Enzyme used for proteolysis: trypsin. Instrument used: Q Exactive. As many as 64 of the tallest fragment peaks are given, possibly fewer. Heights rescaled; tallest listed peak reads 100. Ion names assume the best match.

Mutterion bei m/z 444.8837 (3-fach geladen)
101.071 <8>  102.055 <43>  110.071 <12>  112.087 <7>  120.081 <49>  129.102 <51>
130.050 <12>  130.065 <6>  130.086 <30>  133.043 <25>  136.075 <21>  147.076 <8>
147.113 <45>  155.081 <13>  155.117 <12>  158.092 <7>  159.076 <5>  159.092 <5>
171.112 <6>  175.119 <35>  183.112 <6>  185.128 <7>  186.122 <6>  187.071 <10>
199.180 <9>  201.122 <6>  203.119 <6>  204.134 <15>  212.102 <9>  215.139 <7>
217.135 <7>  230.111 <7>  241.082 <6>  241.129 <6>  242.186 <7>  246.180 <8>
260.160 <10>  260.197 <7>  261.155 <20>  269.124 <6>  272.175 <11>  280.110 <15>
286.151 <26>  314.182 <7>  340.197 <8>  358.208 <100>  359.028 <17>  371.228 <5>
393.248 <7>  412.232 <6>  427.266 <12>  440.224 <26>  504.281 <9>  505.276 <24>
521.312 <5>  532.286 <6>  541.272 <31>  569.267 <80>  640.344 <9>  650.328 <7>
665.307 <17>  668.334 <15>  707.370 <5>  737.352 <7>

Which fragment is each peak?
147.11 = y1 | 204.13 = y2 | 261.16 = y3 | 358.21 = y4 | 505.28 = y5 | 665.31 = y6 | 286.15 = b2 | 440.22 = b4 | 569.27 = b5 | 668.33 = b6 | 129.10 = y1-H2O | 130.09 = y1-NH3 | 186.12 = y2-H2O | 340.20 = y4-H2O | 269.12 = b2-NH3 | 212.10 = b4-NH3^2 | 650.33 = b6-H2O | 412.23 = a4 | 541.27 = a5 | 640.34 = a6 | 155.08 = internal-PG | 159.08 = internal-GE-CO | 187.07 = internal-GE | 102.06 = imm(E) | 112.09 = imm(R-NH3) | 120.08 = imm(F) | 133.04 = imm(C(cam))

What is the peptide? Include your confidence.
REPGEVC[Carbamidomethyl]FPGGK
Confidence: 0.99
Next best: n/a

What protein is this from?
Peroxisomal coenzyme A diphosphatase NUDT7 (Nudt7, Q99P30), residues 66 to 77.

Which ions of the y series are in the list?
y1, y2, y3, y4, y5 and y6.